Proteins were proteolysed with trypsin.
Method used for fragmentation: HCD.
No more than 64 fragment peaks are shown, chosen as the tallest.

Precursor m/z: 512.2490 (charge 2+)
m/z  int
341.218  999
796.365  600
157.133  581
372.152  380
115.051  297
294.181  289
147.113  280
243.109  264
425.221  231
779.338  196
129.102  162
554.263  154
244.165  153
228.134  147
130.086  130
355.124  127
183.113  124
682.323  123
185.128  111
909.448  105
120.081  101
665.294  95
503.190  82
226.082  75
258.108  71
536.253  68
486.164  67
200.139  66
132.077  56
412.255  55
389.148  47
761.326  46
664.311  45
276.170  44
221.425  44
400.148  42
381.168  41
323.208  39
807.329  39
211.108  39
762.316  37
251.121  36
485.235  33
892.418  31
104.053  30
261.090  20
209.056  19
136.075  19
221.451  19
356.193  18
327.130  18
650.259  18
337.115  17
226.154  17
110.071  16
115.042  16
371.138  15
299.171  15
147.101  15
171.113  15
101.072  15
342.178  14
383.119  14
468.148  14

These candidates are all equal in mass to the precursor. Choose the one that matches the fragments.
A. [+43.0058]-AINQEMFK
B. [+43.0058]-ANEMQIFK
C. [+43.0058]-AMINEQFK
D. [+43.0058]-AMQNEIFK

A.

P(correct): 0.99
Interpreted peaks: 101.072 is Q immonium, 104.053 is M immonium, 115.051 is b1, 120.081 is F immonium, 129.102 is y1-H2O, 130.086 is y1-NH3, 147.113 is y1, 200.139 is a2, 228.134 is b2, 243.109 is NQ internal, 258.108 is QE internal, 261.090 is EM internal, 276.170 is y2-H2O, 294.181 is y2, 342.178 is b3, 356.193 is INQ internal, 371.138 is QEM-H2O internal, 372.152 is NQE internal, 389.148 is QEM internal, 425.221 is y3, 485.235 is INQE internal, 503.190 is NQEM internal, 536.253 is y4-H2O, 554.263 is y4, 664.311 is y5-H2O, 665.294 is y5-NH3, 682.323 is y5, 779.338 is y6-NH3, 796.365 is y6, 892.418 is y7-NH3, 909.448 is y7